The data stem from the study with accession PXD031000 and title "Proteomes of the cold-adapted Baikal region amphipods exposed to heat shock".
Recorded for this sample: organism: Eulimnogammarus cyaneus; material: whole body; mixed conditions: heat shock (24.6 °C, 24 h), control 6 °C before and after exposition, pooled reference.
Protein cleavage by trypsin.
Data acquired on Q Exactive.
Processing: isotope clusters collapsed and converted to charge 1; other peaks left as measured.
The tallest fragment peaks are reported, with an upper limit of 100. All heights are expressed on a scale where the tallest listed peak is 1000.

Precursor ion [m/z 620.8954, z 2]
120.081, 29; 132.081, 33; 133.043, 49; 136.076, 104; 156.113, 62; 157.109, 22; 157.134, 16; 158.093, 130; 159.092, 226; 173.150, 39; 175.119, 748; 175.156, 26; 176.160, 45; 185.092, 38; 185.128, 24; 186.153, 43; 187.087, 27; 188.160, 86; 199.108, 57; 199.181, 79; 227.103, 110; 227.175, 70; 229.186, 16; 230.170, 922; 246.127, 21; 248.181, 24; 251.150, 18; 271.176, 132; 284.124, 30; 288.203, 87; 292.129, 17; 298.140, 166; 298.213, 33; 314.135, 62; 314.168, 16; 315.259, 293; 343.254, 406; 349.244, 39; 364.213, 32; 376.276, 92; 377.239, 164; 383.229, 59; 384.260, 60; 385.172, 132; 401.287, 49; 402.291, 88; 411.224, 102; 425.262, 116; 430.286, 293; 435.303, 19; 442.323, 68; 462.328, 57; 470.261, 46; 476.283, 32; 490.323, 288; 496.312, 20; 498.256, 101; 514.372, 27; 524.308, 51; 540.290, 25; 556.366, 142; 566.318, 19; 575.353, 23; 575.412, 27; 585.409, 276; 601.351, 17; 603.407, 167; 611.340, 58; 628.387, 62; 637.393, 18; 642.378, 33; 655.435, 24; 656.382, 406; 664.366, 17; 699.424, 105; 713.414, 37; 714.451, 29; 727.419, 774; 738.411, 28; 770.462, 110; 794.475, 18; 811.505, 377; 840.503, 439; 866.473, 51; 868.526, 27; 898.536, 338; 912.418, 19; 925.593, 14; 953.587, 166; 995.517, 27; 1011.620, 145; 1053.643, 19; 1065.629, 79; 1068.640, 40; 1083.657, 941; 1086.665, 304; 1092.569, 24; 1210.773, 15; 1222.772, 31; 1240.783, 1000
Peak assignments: 157.109 = y1-H2O, 157.134 = AI-CO internal, 158.093 = y1-NH3, 175.119 = y1, 185.092 = SP internal, 185.128 = AI internal, 199.108 = PE-CO internal, 199.181 = IL-CO internal, 227.103 = PE internal, 227.175 = IL internal, 230.170 = tag ion, 271.176 = y2-NH3, 288.203 = y2, 298.140 = PEA internal, 298.213 = AIL internal, 314.135 = SPE internal, 315.259 = a1, 343.254 = b1, 384.260 = y3-NH3, 385.172 = SPEA internal, 401.287 = y3, 402.291 = a2, 411.224 = PEAI internal, 430.286 = b2, 514.372 = y4, 524.308 = PEAIL internal, 585.409 = y5, 628.387 = a4, 637.393 = PEAILL internal, 656.382 = b4, 699.424 = a5, 714.451 = y6, 727.419 = b5, 794.475 = y7-NH3, 811.505 = y7, 840.503 = b6, 898.536 = y8, 925.593 = a7, 953.587 = b7, 1240.783 = p
Proposed sequence: [TMT6plex]-LSPEAILLR
Posterior probability: 99%
Modifications: a TMT 6/10/11-plex tag on the N-terminus; Measured neutral mass: 1239.776 Da; Residues the ladder does not order: none